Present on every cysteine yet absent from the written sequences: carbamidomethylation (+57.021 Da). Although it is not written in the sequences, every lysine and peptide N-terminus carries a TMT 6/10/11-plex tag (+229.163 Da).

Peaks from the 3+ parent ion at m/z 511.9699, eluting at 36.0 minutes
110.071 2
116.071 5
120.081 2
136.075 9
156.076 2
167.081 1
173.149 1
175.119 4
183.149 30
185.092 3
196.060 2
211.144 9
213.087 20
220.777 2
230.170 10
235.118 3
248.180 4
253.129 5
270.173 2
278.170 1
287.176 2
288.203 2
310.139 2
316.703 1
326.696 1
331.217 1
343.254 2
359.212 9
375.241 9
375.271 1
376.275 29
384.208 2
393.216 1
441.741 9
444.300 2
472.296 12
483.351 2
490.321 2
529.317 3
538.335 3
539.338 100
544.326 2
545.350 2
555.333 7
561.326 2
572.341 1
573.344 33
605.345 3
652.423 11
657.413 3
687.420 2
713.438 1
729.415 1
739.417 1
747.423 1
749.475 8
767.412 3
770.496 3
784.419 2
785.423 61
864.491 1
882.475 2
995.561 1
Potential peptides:
- EITPDPIYK | very strong
Mods: only the fixed ones
Formula: C66[13C]8H118N12[15N]2O20
Mass error: +1.5 ppm
Intensity explained: 81%
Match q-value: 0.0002
Organism: Oceanidesulfovibrio marinus
Fragment annotation: imm. Y 136.075 | PI-CO internal 183.149 | PD-CO internal 185.092 | PI internal 211.144 | PD internal 213.087 | whole tag 230.170 | y2^2+ 270.173 | PDP internal 310.139 | a1 331.217 | b1 359.212 | y4^2+ 375.241 | y1 376.275 | a2 444.300 | b2 472.296 | y2 539.338 | a3 545.350 | b3-H2O 555.333 | b3 573.344 | y3 652.423 | y4 749.475 | b5-H2O 767.412 | b5 785.423 | b6 882.475 | b7 995.561

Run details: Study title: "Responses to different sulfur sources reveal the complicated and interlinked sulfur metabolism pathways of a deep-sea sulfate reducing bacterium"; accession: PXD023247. Sample from Oceanidesulfovibrio marinus. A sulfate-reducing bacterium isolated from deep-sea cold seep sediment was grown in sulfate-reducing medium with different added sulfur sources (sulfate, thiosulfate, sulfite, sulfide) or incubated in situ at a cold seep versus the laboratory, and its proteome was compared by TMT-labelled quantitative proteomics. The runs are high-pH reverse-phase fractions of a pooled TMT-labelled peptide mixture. Sample conditions: run type: fraction series; strain: CS1; material: cells. For digestion, trypsin was used. Instrument: Q Exactive Plus, HCD.